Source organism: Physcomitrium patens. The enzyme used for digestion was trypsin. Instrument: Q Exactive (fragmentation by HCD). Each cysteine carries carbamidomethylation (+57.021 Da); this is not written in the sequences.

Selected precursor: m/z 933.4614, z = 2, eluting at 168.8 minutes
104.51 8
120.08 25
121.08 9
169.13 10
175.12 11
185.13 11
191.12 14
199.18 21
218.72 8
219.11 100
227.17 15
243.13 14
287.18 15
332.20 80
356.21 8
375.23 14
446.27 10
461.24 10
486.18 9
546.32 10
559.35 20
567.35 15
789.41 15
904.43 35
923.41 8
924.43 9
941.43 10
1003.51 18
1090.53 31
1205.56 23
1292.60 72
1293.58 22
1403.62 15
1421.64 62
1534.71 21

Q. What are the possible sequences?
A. FALLESDSVDDDLASLR (confidence 99%)

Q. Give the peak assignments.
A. {"120.08": "imm(F)", "175.12": "y_1", "185.13": "int(AL)", "191.12": "a_2", "199.18": "int(LL-CO)", "219.11": "b_2", "227.17": "int(LL)", "243.13": "int(LE)", "332.20": "b_3", "356.21": "int(LLE)", "375.23": "y_3", "446.27": "y_4", "559.35": "y_5", "789.41": "y_7", "904.43": "y_8", "1003.51": "y_9", "1090.53": "y_10", "1205.56": "y_11", "1292.60": "y_12", "1403.62": "y_13-H2O", "1421.64": "y_13", "1534.71": "y_14"}

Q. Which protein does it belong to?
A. Uncharacterized protein (LOC112284824, A0A2K1KBK5), residues 299 to 315.